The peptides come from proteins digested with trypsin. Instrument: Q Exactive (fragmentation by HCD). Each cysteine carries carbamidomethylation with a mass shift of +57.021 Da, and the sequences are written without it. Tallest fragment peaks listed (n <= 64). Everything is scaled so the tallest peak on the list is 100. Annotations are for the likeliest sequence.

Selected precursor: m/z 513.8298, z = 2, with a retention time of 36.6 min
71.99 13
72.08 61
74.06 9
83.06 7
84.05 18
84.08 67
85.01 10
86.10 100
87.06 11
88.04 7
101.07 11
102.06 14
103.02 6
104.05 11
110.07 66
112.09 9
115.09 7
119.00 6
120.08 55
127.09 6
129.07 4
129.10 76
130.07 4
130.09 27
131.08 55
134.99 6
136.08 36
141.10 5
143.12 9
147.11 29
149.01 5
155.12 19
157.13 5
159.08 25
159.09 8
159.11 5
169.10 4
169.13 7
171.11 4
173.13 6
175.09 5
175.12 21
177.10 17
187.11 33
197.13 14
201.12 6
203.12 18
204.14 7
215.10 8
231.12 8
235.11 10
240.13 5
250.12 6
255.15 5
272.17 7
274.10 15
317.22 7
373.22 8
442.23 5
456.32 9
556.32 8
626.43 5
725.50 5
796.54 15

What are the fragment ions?
147.11 -> y1 +K; 626.43 -> y5; 725.50 -> y6 +V; 796.54 -> y7 +A; 231.12 -> b2 +VM; 129.10 -> y1-H2O; 130.09 -> y1-NH3; 203.12 -> a2; 72.08 -> Imm-V; 84.08 -> Imm-K-NH3; 86.10 -> Imm-L/I; 104.05 -> Imm-M; 112.09 -> Imm-R-NH3

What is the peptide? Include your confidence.
VMAVLRPLK
How sure: almost certain
Alternative assignments: -

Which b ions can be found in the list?
b2.

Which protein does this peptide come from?
Glutamine--tRNA ligase (glnS, A0A6G7GWY6, Kuenenia stuttgartiensis), residues 346 to 354.